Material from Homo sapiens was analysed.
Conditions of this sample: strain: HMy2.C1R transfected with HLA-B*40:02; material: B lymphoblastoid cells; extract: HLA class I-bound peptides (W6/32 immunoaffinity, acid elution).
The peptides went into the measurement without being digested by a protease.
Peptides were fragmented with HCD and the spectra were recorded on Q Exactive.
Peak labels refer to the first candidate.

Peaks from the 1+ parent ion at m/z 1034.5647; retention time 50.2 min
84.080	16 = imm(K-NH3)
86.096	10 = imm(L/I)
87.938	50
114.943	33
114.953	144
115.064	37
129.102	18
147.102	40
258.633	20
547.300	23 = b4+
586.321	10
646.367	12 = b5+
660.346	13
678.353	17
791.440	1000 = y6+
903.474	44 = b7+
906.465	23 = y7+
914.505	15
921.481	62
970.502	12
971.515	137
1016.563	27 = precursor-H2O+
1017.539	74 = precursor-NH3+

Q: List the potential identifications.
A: KDFRVQEL
Estimated probability: 99%

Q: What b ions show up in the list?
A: b4, b5 and b7.

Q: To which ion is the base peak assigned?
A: At m/z 791.440: y6+, corresponding to the last 6 residues (FRVQEL), charge 1+.